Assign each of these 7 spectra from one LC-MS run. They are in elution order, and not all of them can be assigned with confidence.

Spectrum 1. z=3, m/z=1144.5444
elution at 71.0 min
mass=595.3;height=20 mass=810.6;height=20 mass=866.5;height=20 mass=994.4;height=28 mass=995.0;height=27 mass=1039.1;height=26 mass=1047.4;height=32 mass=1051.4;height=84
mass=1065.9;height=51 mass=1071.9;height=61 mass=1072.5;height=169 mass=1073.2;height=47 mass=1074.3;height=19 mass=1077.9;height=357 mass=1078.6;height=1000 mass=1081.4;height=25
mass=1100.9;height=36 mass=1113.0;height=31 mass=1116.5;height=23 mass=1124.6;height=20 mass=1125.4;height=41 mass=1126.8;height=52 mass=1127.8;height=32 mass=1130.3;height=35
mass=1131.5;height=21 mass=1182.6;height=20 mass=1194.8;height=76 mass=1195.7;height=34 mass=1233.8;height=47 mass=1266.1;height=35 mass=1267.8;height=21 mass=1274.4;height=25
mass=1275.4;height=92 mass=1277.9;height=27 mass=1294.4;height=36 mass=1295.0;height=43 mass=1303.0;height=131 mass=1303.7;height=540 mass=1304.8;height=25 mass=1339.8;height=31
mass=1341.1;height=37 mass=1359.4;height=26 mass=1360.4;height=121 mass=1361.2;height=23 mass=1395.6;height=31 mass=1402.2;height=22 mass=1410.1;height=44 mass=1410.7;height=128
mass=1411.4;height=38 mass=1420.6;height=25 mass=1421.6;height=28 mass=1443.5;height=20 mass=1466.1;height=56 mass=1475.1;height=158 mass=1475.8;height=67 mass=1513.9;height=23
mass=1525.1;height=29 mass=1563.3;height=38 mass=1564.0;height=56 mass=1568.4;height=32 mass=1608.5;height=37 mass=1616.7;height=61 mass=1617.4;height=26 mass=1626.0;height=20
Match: SLPSVETLGC[+57.0215]TSVIC[+57.0215]SDK[+57.0215]TGTLTTNQMSVC[+57.0215]K
How sure: long shot, 30%
Also possible: SLPSVETLGC[+57.0215]TSVIC[+57.0215]SDKTGTLTTNQM[+57.0215]SVC[+57.0215]K (long shot, 20%); SLPSVETLGC[+57.0215]TSVIC[+57.0215]SD[+57.0215]KTGTLTTNQMSVC[+57.0215]K (long shot, 15%)
Same sequence; the site is what is uncertain.
Annotation, assuming the first:
- 595.3: b6-H2O
- 1051.4: y9-NH3 or y18++
- 1077.9: y29+++
- 1182.6: b22++
- 1303.0: y23++
- 1339.8: y12
- 1410.1: y25++
- 1475.1: y26++
- 1513.9: b28++
- 1563.3: b29++

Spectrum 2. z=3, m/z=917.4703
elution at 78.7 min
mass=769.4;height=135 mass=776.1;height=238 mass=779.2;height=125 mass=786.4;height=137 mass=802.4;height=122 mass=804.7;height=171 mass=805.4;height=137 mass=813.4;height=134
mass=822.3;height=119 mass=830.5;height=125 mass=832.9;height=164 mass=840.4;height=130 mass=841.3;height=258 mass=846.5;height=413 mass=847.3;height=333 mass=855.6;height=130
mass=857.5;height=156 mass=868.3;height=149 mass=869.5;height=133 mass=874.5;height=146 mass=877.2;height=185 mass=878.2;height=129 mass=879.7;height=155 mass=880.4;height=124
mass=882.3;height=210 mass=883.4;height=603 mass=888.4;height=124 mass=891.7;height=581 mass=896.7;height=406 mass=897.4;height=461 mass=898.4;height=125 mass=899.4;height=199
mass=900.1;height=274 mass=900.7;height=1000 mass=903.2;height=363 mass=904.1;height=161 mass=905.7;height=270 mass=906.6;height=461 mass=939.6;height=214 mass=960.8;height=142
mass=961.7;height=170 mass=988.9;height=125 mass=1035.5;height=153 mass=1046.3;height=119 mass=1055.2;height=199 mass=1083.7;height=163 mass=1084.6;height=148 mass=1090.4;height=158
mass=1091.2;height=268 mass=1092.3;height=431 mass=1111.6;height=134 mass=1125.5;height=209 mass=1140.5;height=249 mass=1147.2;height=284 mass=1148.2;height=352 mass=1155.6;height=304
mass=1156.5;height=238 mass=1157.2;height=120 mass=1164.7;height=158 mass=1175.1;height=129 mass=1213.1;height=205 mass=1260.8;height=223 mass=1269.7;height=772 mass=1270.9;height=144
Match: NVNIQNFH[+57.0215]TSWKDGLGLC[+57.0215]ALIHR
How sure: long shot, 35%
Also possible: nothing close
Annotation:
- 769.4: y6
- 813.4: y14++ or b7-NH3
- 830.5: b7
- 846.5: y21+++
- 906.6: b15++
- 939.6: y8
- 1125.5: b9
- 1155.6: y19++

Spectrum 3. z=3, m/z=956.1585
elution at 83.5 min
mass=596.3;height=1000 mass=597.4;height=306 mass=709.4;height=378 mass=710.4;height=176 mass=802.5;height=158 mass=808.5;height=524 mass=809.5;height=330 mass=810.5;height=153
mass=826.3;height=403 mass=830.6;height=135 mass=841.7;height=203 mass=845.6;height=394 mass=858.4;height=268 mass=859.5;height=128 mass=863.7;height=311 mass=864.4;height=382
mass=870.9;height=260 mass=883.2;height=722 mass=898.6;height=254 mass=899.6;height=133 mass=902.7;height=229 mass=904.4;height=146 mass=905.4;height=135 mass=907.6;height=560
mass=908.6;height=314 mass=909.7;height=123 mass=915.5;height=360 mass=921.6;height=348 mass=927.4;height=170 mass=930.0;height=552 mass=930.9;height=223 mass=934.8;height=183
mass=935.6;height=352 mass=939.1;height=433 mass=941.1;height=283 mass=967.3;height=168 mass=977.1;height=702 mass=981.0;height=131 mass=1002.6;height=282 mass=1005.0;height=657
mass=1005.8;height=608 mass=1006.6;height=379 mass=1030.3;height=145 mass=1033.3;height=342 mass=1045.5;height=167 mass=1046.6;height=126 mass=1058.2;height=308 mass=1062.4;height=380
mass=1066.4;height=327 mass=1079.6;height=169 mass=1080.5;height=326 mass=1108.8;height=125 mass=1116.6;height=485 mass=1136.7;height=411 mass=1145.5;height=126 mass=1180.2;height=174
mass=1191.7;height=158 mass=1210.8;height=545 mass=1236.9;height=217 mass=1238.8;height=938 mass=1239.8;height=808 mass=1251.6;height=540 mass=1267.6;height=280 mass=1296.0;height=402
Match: no confident match

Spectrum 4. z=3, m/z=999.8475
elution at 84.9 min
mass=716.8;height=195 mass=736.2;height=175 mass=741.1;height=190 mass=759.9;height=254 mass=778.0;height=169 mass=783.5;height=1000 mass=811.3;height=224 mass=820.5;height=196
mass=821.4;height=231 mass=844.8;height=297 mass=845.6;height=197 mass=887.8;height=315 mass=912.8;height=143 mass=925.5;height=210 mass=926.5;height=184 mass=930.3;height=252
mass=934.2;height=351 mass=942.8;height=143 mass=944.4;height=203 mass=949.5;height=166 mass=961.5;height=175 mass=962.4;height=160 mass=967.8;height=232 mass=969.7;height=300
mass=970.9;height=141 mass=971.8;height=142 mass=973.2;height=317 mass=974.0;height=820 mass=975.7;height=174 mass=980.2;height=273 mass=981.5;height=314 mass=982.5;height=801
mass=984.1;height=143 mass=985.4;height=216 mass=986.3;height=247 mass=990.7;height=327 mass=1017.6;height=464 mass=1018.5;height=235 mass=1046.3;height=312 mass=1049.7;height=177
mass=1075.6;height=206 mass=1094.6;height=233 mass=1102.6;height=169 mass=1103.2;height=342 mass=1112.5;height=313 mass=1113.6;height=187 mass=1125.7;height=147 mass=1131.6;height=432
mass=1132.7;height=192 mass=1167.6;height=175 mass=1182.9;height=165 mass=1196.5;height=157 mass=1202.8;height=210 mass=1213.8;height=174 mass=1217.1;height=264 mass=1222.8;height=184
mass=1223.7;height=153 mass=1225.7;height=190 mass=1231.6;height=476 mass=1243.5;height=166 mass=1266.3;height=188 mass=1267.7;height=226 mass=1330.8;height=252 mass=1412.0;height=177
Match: K[+43.0058]DQTPGKGTLEDQIIQANPALEAFGNAK
How sure: long shot, 20%
Also possible: KDQTPGK[+43.0058]GTLEDQIIQANPALEAFGNAK (long shot, 10%); [+43.0058]-KDQTPGKGTLEDQIIQANPALEAFGNAK (long shot, 5%)
Same sequence; the site is what is uncertain.
Annotation, assuming the first:
- 736.2: y7
- 778.0: b14++
- 934.2: b17++
- 1017.6: y10
- 1018.5: y10 13C
- 1131.6: y11
- 1132.7: y11 13C
- 1202.8: y12
- 1231.6: b23++
- 1330.8: y13

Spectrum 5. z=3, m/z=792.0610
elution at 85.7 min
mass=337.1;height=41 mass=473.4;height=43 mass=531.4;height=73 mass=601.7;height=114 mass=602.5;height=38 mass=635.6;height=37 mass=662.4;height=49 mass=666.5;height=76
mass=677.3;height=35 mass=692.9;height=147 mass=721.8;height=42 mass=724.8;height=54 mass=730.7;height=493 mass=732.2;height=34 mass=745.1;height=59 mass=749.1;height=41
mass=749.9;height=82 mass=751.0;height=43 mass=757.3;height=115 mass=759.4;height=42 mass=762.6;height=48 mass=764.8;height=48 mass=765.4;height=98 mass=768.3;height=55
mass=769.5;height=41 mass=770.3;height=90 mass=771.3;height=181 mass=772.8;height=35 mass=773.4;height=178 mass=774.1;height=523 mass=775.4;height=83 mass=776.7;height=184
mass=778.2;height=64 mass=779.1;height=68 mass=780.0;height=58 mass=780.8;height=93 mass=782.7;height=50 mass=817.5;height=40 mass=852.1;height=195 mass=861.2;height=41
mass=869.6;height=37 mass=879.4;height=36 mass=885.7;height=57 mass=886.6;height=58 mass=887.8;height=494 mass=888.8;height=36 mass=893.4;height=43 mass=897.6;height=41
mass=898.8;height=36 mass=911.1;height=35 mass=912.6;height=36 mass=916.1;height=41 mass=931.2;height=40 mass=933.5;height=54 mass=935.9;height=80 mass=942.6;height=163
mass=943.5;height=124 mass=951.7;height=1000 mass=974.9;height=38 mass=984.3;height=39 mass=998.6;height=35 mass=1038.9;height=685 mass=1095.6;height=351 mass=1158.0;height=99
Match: [+43.0058]-ANLMQAEIEELRASLEQTER
How sure: long shot, 25%
Also possible: nothing close
Annotation:
- 473.4: b4
- 601.7: y10++
- 662.4: y5
- 666.5: y11++
- 730.7: y12++
- 757.3: b13++ or y6-H2O
- 773.4: a7
- 775.4: y6
- 852.1: y14++
- 887.8: y15++
- 933.5: y8
- 942.6: y16-H2O++
- 951.7: y16++

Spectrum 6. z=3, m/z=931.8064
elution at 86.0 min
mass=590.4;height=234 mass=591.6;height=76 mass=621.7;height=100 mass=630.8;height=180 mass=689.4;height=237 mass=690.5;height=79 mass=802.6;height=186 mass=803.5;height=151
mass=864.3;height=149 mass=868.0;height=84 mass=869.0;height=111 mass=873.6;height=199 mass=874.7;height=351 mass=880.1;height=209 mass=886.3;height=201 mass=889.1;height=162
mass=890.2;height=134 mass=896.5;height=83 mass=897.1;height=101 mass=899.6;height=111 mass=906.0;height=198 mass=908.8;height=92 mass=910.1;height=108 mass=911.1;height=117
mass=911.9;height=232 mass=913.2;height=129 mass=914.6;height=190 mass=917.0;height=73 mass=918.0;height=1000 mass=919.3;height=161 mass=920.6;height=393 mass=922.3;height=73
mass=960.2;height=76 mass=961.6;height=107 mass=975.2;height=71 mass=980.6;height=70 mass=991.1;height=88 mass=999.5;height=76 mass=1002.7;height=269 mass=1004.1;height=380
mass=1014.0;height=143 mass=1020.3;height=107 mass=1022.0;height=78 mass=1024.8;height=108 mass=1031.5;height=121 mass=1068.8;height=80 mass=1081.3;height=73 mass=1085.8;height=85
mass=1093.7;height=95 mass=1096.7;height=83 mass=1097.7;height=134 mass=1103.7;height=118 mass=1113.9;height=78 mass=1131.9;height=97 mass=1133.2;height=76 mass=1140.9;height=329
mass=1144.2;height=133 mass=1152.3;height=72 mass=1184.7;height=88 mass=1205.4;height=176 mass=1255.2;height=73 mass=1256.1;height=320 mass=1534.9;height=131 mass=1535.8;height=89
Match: [+43.0058]-LQTESGEFSRQLDEKEALVSQLSR
How sure: long shot, 35%
Also possible: nothing close
Annotation:
- 590.4: y5
- 591.6: y5 13C
- 689.4: y6
- 690.5: y6 13C
- 802.6: y7
- 873.6: y8
- 880.1: y23+++
- 896.5: b15++
- 1002.7: y9
- 1093.7: b19-H2O++
- 1096.7: y19++
- 1255.2: y22++
- 1534.9: b13
- 1535.8: b13 13C

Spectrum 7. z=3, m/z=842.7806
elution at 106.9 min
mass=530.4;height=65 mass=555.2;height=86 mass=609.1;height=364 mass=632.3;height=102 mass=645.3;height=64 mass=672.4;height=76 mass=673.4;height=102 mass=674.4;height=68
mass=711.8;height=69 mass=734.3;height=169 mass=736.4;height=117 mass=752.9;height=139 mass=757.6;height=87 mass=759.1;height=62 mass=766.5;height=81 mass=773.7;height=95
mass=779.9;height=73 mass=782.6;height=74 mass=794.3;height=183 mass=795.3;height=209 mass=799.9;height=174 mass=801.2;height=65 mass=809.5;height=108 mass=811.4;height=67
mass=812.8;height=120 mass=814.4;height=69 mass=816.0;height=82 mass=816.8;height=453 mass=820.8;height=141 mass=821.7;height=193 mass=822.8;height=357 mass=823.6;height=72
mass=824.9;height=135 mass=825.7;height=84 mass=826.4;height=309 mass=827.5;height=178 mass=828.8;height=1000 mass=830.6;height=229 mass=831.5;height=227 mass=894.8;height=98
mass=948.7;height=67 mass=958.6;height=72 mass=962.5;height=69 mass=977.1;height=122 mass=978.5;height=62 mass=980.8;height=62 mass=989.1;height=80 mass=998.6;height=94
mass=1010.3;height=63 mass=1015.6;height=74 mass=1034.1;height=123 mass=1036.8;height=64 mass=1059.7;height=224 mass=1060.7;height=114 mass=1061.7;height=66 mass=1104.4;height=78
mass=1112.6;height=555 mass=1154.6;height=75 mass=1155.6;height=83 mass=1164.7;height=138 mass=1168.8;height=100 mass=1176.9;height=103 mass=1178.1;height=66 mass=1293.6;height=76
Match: [+43.0058]-RANLLQAEIEELRATLEQTER
How sure: long shot, 35%
Also possible: nothing close
Annotation:
- 609.1: y10++
- 645.3: y5-NH3
- 673.4: y11++
- 752.9: y19+++
- 794.3: y13++
- 816.8: b14-H2O++
- 826.4: b14++
- 894.8: y15++
- 958.6: y16++
- 1112.6: b19++
- 1176.9: b20++
- 1293.6: b11-NH3

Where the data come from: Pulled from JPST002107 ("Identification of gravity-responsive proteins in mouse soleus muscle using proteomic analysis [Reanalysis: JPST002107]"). Biological source: Mus musculus. Sample conditions: strain: C57BL/6J; material: soleus muscle; treatment: hindlimb unloading. Proteolysis: trypsin. The peptides were measured on LTQ Orbitrap Elite. Expect fragment mass errors of up to 0.5 m/z.